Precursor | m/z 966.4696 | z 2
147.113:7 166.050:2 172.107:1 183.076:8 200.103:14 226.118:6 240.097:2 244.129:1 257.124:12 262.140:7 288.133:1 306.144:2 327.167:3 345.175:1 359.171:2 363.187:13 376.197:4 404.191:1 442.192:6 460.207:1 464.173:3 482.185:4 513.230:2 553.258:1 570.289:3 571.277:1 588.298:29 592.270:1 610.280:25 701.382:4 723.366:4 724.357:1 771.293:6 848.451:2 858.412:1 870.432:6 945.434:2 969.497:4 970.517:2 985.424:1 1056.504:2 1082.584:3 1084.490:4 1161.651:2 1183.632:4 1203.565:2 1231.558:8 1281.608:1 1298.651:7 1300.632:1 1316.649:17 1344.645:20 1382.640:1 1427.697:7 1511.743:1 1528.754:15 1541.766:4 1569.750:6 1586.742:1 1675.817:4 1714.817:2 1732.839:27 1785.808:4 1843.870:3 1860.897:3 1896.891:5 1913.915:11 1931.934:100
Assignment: AQGFTEDTIVFLPQTDK and a sodium ion in place of a proton (+21.982 Da), position not fixed by the fragments 90%
Annotation: 1931.934 -> precursor; 588.298 -> y(5); 1732.839 -> y(15); 1344.645 -> b(12); 1316.649 -> a(12); 1528.754 -> y(13); 200.103 -> b(2); 363.187 -> y(3); 257.124 -> b(3); 1231.558 -> b(11); 183.076 -> b(2)-NH3; 1427.697 -> y(12); 147.113 -> y(1); 1298.651 -> y(11); 262.140 -> y(2); 226.118 -> int(PQ); 442.192 -> int(PQTD); 1569.750 -> b(14); 771.293 -> b(7); 1675.817 -> y(14); 376.197 -> a(4); 1084.490 -> b(10); 701.382 -> y(6); 1541.766 -> a(14); 1843.870 -> y(16)-NH3; 327.167 -> int(PQT); 570.289 -> y(5)-H2O; 1860.897 -> y(16); 1203.565 -> a(11); 848.451 -> y(7); 1161.651 -> y(10); 240.097 -> b(3)-NH3; 1714.817 -> y(15)-H2O; 306.144 -> int(GFT); 404.191 -> b(4); 571.277 -> y(5)-NH3; 172.107 -> a(2); 985.424 -> b(9); 345.175 -> y(3)-H2O; 288.133 -> int(GFT-H2O); 244.129 -> y(2)-H2O; 858.412 -> y(15)-NH3²⁺

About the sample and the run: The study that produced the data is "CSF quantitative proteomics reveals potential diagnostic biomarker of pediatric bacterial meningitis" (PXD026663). Organism(s): Homo sapiens. The sample: material: cerebrospinal fluid. Peptides were produced with trypsin as the protease. Analysis was carried out on Q Exactive. The software merged each recognised isotope cluster into one peak at charge 1.